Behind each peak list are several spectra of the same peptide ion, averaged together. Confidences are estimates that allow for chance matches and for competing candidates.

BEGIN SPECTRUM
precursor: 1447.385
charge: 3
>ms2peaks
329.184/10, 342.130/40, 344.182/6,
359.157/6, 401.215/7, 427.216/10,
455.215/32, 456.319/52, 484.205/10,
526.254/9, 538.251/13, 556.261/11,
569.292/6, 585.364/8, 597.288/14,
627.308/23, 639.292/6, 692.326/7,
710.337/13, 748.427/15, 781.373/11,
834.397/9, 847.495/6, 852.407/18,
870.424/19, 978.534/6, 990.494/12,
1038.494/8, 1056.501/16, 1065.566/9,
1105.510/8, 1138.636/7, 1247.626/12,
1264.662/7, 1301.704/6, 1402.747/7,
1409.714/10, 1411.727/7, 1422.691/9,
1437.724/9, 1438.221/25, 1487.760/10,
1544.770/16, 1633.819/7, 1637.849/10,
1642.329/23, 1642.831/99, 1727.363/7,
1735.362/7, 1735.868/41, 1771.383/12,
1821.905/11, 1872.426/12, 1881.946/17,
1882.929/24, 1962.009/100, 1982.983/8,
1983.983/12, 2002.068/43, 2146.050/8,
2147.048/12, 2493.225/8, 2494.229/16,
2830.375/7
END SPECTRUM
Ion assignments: [(1642.83, "y29(2+)"), (456.32, "y4"), (1735.87, "y30(2+)"), (342.13, "internal-PDE"), (455.22, "internal-PDEI"), (1438.22, "y25(2+)"), (1882.93, "y16"), (870.42, "b9"), (852.41, "b9-H2O"), (1544.77, "y27(2+)"), (1056.50, "b10"), (2494.23, "y21"), (748.43, "y6"), (597.29, "b6"), (2147.05, "y18"), (1983.98, "y17"), (1771.38, "y31(2+)"), (1872.43, "y33(2+)"), (1247.63, "y21(2+)"), (556.26, "internal-PDEIT"), (1821.91, "y32(2+)"), (781.37, "b8-H2O"), (484.21, "b5"), (1409.71, "y24(2+)"), (1487.76, "y26(2+)"), (1065.57, "y9"), (1038.49, "b10-H2O"), (585.36, "y5"), (1264.66, "y11"), (1633.82, "y29-H2O(2+)"), (1727.36, "y30-NH3(2+)"), (1411.73, "y12"), (569.29, "a6"), (344.18, "internal-EIT"), (978.53, "y8"), (847.50, "y7")]
Match: AAPDEITTAWPVNVGPLNPHLYTPN[Deamidated]QMFAQSMVYEPLVK (confidence 0.80); alternatively AAPDEITTAWPVNVGPLN[Deamidated]PHLYTPNQMFAQSMVYEPLVK (confidence 0.20)
Same sequence; the site is what is uncertain.

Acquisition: The sample was taken from Escherichia coli. Fragmentation mode: HCD.